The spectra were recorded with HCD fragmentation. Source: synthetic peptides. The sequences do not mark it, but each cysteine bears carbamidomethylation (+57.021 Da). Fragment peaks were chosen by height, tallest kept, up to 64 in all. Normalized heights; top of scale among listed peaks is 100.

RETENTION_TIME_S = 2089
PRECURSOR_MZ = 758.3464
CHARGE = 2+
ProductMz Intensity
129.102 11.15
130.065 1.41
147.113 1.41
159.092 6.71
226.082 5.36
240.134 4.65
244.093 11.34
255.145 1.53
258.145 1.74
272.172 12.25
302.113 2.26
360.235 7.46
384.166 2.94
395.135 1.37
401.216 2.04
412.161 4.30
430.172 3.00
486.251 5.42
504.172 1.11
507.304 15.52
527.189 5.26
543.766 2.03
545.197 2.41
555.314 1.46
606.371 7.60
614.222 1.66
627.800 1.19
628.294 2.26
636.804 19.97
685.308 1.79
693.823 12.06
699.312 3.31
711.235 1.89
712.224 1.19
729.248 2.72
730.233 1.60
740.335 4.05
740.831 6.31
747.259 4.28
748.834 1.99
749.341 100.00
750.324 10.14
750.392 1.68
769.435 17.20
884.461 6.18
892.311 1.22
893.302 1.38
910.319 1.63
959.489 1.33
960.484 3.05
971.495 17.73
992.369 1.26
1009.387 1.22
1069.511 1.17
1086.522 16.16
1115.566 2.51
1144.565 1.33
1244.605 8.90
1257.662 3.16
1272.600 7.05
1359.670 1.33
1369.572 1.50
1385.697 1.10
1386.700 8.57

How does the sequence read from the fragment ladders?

Precursor at m/z 758.3464 and 2+, hence neutral mass 1514.678 Da.

Beginning at water plus a proton (19.018), read the y ions from the C-terminus:
y1 147.113: +128.095 = K
y3 360.235: +213.122 = a gap that could be G + R, or N + V
y4 507.304: +147.069 = F
y5 606.371: +99.067 = V
y6 769.435: +163.064 = Y
y7 884.461: +115.026 = D
y8 971.495: +87.034 = S
y9 1086.522: +115.027 = D
y10 1272.600: +186.078 = W
Between the last y ion and the whole peptide (MH+): 243.09 = a gap that could be D + Q, or E + N, or G + W

b fragments, read from the N-terminus, starting with one proton (1.007):
b2 244.093: +243.086 = a gap that could be D + Q, or E + N, or G + W
b3 430.172: +186.079 = W
b4 545.197: +115.025 = D
b6 747.259: +202.062 = a gap that could be A + M, or D + S
b7 910.319: +163.060 = Y
b8 1009.387: +99.068 = V
b? 1369.572: +360.185 = an unresolved gap
Subtracting water and the last b ion from MH+: 128.10 = K

So far the sequence reads [243.086 Da]WDSDYVF[213.122 Da]K, with masses in place of the unread parts.

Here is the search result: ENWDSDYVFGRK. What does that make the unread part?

The gap of 243.086 is EN, calculated 243.086.
The gap of 213.122 is GR, calculated 213.123.
The peptide's calculated mass is 1514.679 Da.

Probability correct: 0.99
Labelled peaks: y1 (147.113), y3 (360.235), y4 (507.304), y5 (606.371), y6 (769.435), y7 (884.461), y8 (971.495), y8++ (486.251), y9 (1086.522), y9++ (543.766), y10 (1272.600), y10++ (636.804), y11++ (693.823), b2 (244.093), b3 (430.172), b4 (545.197), b6 (747.259), b7 (910.319), b8 (1009.387), b11 (1369.572), y1-H2O (129.102), y10-H2O++ (627.800), y10-NH3++ (628.294), y11-NH3++ (685.308), b2-H2O (226.082), b3-H2O (412.161), b4-H2O (527.189), b5-H2O (614.222), b6-H2O (729.248), b6-NH3 (730.233), b7-H2O (892.311), b7-NH3 (893.302), b8-NH3 (992.369), prec-H2O++ (749.341), internal WD (302.113), internal WDSD (504.172), Imm-W (159.092)